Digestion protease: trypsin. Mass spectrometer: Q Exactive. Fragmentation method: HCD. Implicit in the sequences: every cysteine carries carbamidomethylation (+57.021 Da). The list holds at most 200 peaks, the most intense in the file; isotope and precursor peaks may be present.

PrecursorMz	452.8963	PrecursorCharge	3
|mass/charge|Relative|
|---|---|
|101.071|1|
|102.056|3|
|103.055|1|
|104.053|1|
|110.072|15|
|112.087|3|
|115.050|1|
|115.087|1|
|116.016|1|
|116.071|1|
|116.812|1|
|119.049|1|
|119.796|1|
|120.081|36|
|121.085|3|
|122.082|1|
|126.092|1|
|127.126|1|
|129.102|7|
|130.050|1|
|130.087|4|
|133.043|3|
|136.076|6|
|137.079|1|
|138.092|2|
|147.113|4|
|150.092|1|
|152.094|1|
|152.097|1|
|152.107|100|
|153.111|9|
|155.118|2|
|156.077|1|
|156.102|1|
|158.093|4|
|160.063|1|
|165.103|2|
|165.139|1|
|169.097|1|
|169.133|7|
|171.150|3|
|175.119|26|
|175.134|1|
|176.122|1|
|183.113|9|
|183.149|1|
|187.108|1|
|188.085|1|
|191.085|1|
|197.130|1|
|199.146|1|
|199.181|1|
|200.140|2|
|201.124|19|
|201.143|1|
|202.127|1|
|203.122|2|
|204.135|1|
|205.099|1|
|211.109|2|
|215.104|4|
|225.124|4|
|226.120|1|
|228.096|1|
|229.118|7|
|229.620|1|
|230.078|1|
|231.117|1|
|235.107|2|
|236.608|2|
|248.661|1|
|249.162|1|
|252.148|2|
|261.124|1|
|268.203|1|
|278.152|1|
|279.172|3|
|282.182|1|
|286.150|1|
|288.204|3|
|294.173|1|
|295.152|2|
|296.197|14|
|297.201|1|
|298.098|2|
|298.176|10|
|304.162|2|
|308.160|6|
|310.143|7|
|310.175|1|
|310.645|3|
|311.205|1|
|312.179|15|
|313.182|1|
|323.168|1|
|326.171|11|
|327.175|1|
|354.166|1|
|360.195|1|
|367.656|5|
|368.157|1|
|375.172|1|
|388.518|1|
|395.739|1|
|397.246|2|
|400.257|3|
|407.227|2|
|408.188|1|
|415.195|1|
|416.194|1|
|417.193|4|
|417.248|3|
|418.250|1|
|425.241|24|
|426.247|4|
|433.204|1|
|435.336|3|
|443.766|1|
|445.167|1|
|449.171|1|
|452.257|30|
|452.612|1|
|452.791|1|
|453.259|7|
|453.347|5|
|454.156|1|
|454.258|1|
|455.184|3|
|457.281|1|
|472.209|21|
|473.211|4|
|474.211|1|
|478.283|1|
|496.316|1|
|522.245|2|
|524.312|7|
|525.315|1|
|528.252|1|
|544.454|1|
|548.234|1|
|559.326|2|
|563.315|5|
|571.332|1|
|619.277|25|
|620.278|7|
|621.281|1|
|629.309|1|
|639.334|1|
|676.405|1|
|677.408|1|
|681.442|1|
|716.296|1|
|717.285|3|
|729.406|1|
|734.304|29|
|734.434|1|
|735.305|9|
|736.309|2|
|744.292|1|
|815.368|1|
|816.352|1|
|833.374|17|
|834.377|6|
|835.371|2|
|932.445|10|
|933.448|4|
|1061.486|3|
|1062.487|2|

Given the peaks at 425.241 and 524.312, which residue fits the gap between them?
Peak-to-peak difference 99.071; matches valine (V), residue mass 99.068.

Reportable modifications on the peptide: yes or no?
Yes, as follows: crotonylation on K2.

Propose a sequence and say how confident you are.
VK(cr)EVVDFCHR (secure)

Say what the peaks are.
102.056  imm. E
110.072  imm. H
112.087  imm. R-NH3
120.081  imm. F
121.085  imm. F M+1
133.043  imm. C(cam)
158.093  y1-NH3
171.150  int VV-CO
175.119  y1
176.122  y1 M+1
187.108  int VD-CO
199.146  int VV
201.124  int EV-CO
202.127  int EV-CO M+1
211.109  int EV-H2O
215.104  int VD
228.096  y3-NH3^2+
229.118  int EV
236.608  y3^2+
268.203  a2
279.172  b2-NH3
295.152  y2-NH3
296.197  b2
297.201  b2 M+1
298.098  int CH
298.176  int K(cr)E-CO
308.160  int K(cr)E-H2O
310.143  y4^2+
310.645  y4^2+ M+1
312.179  y2
313.182  y2 M+1
326.171  int K(cr)E
327.175  int K(cr)E M+1
367.656  y5^2+
368.157  y5^2+ M+1
397.246  a3
407.227  b3-H2O
408.188  y6-H2O^2+
417.193  y6^2+
425.241  b3
426.247  b3 M+1
445.167  int FCH
455.184  y3-NH3
472.209  y3
473.211  y3 M+1
474.211  y3 M+2
496.316  a4
522.245  y8-H2O^2+
524.312  b4
525.315  b4 M+1
619.277  y4
620.278  y4 M+1
621.281  y4 M+2
629.309  y9^2+
716.296  y5-H2O
717.285  y5-NH3
734.304  y5
735.305  y5 M+1
736.309  y5 M+2
815.368  y6-H2O
816.352  y6-NH3
833.374  y6
834.377  y6 M+1
932.445  y7
933.448  y7 M+1
1061.486  y8
1062.487  y8 M+1

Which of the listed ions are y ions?
y1, y2, y3, y4, y5, y6, y7, y8 and y9.

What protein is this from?
D-tagatose-1,6-bisphosphate aldolase subunit GatY (gatY, Q8X4R2), residues 117 to 126.

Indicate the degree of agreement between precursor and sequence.
Error +1.1 ppm vs. calculated m/z 452.8958.

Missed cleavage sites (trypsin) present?
Missed cleavages: none.